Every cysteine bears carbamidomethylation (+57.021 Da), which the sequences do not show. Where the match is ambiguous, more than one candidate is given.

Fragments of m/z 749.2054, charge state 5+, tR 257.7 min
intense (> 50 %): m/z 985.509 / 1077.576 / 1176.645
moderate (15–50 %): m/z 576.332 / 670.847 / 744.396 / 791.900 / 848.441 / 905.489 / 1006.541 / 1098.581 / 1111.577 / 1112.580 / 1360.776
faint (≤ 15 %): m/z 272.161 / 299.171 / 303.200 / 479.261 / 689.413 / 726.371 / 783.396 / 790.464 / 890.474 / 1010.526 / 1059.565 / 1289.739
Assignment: TGTANLRDGVLGAGGAGNLTLGSTNIALVATDTLSSVVGK
Posterior probability: 90%
Competing matches: nothing close
Mass error: -0.1 ppm | Matched intensity: 84% | Cleavages seen: 15 of 39 | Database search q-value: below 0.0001 | Protein: Flagellin (fliC, Q88ES5) | Location: 310-349 | Species: Pseudomonas putida | Residues the ladder does not order: T1-V10, G12-G15, A16-N18, T20-I26, S35-V37, V38-K40
Assignments: 303.200 -> y3 +VGK; 576.332 -> y6 +SSV; 689.413 -> y7 +L; 790.464 -> y8 +T; 905.489 -> y9 +D; 1006.541 -> y10 +T; 1077.576 -> y11 +A; 1176.645 -> y12 +V; 1289.739 -> y13 +L; 1360.776 -> y14 +A; 985.509 -> b10; 1098.581 -> b11 +L; 670.847 -> b15++; 791.900 -> b18++ +AGN; 848.441 -> b19++ +L; 1059.565 -> y11-H2O; 726.371 -> b17-NH3++; 783.396 -> b18-NH3++; 272.161 -> internal-TLG; 299.171 -> internal-ANL

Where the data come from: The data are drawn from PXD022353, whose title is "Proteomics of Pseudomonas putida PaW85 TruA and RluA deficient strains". Biological source: Pseudomonas putida KT2440. Sample details: strain: PaW85 (KT2440 isogenic); material: whole cells; genotype: rluA deletion; medium: M9 glucose + casamino acids; time: mid-log phase. Proteolysis was carried out with trypsin. Acquisition was done on LTQ Orbitrap XL.